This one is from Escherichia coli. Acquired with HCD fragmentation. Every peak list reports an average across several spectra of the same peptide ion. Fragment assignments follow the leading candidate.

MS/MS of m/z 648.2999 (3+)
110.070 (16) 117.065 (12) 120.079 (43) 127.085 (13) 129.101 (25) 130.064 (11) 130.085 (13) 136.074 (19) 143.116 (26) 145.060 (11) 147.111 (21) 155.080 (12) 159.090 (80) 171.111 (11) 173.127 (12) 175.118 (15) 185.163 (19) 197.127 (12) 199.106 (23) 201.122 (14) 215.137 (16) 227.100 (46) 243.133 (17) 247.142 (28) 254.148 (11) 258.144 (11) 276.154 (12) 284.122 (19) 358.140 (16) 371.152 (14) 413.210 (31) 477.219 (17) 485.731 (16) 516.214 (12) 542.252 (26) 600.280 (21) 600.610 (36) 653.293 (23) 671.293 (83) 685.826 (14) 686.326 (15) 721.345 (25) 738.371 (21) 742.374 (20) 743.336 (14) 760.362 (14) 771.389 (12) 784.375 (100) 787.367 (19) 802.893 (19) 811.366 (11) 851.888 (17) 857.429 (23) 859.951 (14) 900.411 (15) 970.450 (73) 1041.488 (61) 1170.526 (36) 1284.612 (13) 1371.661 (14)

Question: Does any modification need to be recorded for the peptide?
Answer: No modification to report.

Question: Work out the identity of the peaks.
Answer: 147.111 [y1] | 276.154 [y2] | 413.210 [y3] | 542.252 [y4] | 671.293 [y5] | 784.375 [y6] | 970.450 [y7] | 485.731 [y7++] | 1041.488 [y8] | 1170.526 [y9] | 685.826 [y11++] | 721.345 [y12++] | 600.280 [y15+++] | 145.060 [b2] | 371.152 [b4] | 129.101 [y1-H2O] | 130.085 [y1-NH3] | 258.144 [y2-H2O] | 130.064 [y2-NH3++] | 477.219 [y7-NH3++] | 117.065 [a2] | 127.085 [internal-GP-CO] | 155.080 [internal-GP] | 173.127 [internal-SL-CO] | 199.106 [internal-PE-CO] | 201.122 [internal-SL] | 215.137 [internal-LE-CO] | 227.100 [internal-PE] | 243.133 [internal-LE] | 284.122 [internal-GPE] | 358.140 [internal-PEM] | 516.214 [internal-PEMAS] | 110.070 [imm H] | 159.090 [imm W] | 600.610 [y15+++ M+1] | 686.326 [y11++ M+1]

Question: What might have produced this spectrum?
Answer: SGPEMASLEAWLEEHEK [very high, 99%]